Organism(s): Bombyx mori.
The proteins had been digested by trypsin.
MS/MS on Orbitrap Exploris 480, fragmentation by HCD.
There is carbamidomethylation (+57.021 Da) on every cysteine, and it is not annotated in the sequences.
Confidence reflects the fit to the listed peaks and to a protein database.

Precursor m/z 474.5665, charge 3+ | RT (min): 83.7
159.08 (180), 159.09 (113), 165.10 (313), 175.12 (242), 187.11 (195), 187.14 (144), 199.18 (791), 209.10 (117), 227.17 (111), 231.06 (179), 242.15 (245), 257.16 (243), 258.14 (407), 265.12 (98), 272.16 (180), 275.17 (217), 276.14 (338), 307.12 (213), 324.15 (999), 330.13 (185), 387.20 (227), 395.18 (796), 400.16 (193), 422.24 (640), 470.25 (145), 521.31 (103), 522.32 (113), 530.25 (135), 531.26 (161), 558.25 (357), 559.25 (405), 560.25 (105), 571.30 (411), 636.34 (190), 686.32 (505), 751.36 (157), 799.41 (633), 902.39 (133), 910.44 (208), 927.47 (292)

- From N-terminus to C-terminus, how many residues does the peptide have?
  11 residues.

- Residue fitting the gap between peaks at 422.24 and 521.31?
  Spacing 99.07 -> valine (V), residue mass 99.07.

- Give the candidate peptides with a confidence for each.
  WHAYIDDVFQK
Probability correct: 0.99

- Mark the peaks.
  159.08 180 n/a
159.09 113 Imm-W
165.10 313 n/a
175.12 242 n/a
187.11 195 n/a
187.14 144 n/a
199.18 791 n/a
209.10 117 n/a
227.17 111 n/a
231.06 179 n/a
242.15 245 n/a
257.16 243 y2-H2O
258.14 407 y2-NH3
265.12 98 n/a
272.16 180 n/a
275.17 217 y2
276.14 338 n/a
307.12 213 n/a
324.15 999 b2
330.13 185 DDV internal
387.20 227 n/a
395.18 796 b3
400.16 193 n/a
422.24 640 y3
470.25 145 n/a
521.31 103 y4
522.32 113 n/a
530.25 135 a4
531.26 161 n/a
558.25 357 b4
559.25 405 n/a
560.25 105 n/a
571.30 411 n/a
636.34 190 y5
686.32 505 n/a
751.36 157 y6
799.41 633 n/a
902.39 133 n/a
910.44 208 n/a
927.47 292 n/a

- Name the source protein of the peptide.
  Phenoloxidase subunit 2 (Q27452), residues 405 to 415 (shared; other genes: 2).